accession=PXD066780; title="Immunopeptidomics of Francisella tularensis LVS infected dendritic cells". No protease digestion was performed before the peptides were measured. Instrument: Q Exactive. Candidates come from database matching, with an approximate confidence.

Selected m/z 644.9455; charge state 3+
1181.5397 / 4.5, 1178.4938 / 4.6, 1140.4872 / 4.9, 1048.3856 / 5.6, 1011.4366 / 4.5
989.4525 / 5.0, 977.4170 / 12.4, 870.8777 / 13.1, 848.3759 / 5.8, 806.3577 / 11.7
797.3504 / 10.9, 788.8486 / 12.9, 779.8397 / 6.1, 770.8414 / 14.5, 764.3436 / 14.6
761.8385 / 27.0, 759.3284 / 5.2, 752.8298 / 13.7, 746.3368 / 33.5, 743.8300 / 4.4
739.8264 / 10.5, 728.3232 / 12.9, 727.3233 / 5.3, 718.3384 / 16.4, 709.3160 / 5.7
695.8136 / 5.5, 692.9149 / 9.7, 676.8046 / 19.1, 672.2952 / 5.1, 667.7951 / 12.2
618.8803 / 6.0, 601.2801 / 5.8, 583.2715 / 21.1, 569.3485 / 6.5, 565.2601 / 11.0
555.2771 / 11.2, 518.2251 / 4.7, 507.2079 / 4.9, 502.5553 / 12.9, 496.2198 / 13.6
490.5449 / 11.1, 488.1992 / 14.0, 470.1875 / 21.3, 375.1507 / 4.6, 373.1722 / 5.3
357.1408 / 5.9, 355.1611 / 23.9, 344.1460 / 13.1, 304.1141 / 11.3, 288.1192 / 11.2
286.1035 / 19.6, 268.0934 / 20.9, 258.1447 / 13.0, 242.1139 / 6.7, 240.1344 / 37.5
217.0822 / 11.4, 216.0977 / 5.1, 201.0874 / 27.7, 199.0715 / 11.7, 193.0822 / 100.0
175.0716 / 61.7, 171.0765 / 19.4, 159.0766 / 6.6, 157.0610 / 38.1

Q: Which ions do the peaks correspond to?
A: 159.0766 int SA; 175.0716 y2-H2O; 193.0822 y2; 199.0715 int ES-H2O; 201.0874 int AE; 216.0977 int NT; 217.0822 int ES; 240.1344 b2-H2O; 258.1447 b2; 288.1192 int SAE; 304.1141 y3-H2O; 344.1460 int DDL; 355.1611 b3-H2O; 373.1722 b3; 375.1507 y4-H2O; 470.1875 b4-H2O; 488.1992 b4; 507.2079 int DDLY; 583.2715 b5-H2O; 601.2801 b5; 667.7951 b12-H2O 2+; 676.8046 b12 2+; 727.3233 b13 2+; 746.3368 b6-H2O; 761.8385 b14-H2O 2+; 764.3436 b6; 770.8414 b14 2+; 797.3504 b15-H2O 2+; 806.3577 b15 2+; 870.8777 b16 2+; 989.4525 b8-H2O; 1181.5397 b10

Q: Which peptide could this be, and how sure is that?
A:
  EKDDLYKDSSGNTSAESS [90%]

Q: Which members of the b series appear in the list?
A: b2, b3, b4, b5, b6, b10, b12, b13, b14, b15 and b16.